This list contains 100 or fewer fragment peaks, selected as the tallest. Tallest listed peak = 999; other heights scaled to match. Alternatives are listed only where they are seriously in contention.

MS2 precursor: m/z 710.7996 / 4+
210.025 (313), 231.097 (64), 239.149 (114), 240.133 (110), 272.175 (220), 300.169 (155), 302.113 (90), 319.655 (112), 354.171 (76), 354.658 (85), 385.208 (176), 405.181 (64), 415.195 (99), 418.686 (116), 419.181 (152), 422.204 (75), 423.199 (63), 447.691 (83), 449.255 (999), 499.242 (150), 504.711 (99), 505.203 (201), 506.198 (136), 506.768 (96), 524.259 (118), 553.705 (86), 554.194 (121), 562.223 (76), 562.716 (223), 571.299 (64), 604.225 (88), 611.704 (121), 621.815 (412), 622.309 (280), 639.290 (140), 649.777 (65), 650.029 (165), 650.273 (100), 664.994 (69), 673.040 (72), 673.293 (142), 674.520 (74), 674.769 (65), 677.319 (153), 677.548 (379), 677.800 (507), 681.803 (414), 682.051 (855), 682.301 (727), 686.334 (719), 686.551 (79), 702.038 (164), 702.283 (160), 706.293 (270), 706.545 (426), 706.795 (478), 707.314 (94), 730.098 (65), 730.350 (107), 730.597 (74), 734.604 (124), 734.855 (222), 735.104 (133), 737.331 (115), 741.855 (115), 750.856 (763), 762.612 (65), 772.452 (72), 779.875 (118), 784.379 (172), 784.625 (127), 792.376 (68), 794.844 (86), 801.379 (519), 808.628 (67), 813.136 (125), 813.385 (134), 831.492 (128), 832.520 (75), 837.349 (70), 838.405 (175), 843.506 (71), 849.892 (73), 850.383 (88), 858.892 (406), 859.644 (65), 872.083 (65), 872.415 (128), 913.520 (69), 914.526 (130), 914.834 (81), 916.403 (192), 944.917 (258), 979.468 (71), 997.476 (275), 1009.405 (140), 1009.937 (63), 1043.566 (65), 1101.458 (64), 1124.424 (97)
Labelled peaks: y6(2+) (449.255); y7(2+) +D (506.768); y9(2+) +TE (621.815); y10(2+) +E (686.334); y11(2+) +E (750.856); y12(2+) +T (801.379); y13(2+) +D (858.892); y14(2+) +D (916.403); y15(2+) +G (944.917); y16(3+) +E (673.293); b15(2+) (914.834); y11-H2O(2+) (741.855); y12-H2O(2+) (792.376); y13-H2O(2+) (849.892); y13-NH3(2+) (850.383); y18-H3PO4(2+) (1101.458); b2-H2O (239.149); b2-NH3 (240.133); b4-NH3 (524.259); b5-NH3 (639.290); b5-H2O(2+) (319.655); b9-H2O(2+) (553.705); b9-NH3(2+) (554.194); b10-NH3(2+) (611.704); p-H2O(4+) (706.293); p-NH3(4+) (706.545); internal-TE (231.097); y9(2+)+i (622.309); p-NH3(4+)+i (706.795)
Suggested sequence: QKFHDS[Phospho]EGDDTEETEDYRQFRK
Est. probability: 99%
Monoisotopic mass: 2839.1723 Da | Share of listed intensity explained: 42% | Cleavages seen: 10 of 21 | Source protein: Bcl-2-associated transcription factor 1 (Bclaf1, Q8K019) | Protein positions: 390-411 | Neutral mass: 2839.169 Da | Order not shown by the fragments: Q1-S6, T14-E15, Y17-K22

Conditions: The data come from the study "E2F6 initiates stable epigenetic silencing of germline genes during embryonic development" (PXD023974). Taxon: Mus musculus. Sample conditions: strain: E14TG2a embryonic stem cells; material: nuclear extract; genotype: control (no tagged E2F6); treatment: anti-HA immunoprecipitation. These spectra were measured on Q Exactive Plus.